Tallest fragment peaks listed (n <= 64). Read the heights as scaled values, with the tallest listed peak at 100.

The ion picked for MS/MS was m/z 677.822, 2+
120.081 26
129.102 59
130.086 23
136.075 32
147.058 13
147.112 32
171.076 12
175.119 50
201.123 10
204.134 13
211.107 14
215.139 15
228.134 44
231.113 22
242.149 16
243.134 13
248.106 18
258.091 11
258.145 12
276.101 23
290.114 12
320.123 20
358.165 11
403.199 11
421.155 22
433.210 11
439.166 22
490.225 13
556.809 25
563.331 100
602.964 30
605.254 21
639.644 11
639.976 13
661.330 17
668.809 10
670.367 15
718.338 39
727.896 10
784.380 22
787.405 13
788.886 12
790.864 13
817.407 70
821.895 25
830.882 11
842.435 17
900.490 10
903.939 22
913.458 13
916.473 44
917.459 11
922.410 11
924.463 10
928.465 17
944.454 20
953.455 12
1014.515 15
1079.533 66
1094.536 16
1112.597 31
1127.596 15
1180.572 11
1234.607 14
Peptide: C(pam)TYVVLDEADR
Match confidence: strong
Calculated monoisotopic mass: 1353.6235 Da
Share of listed intensity explained: 33%
Source protein: Probable ATP-dependent RNA helicase DDX23 (DDX23, Q9BUQ8)
Location: 543-553
Species: Homo sapiens
Observed mass: 1353.629 Da
Ion assignments: 136.075 (immonium Y), 147.058 (a1), 175.119 (y1), 248.106 (a2), 258.091 (b2-18), 276.101 (b2), 421.155 (b3-18), 439.166 (b3), 490.225 (y4), 605.254 (y5), 668.809 (prec-18^2), 718.338 (y6), 817.407 (y7), 916.473 (y8), 1079.533 (y9), 1180.572 (y10)

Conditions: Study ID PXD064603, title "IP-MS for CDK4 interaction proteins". Organism of origin: Homo sapiens. Conditions of this sample: strain: HEK-293T; material: cells; genotype: Flag-CDK4 overexpression; treatment: anti-Flag immunoprecipitation; time: 48 h after transfection; extract: Flag M2-agarose pull-down, SDS-PAGE. The digesting enzyme was trypsin. Note that the data were acquired on Orbitrap Fusion Lumos with HCD fragmentation.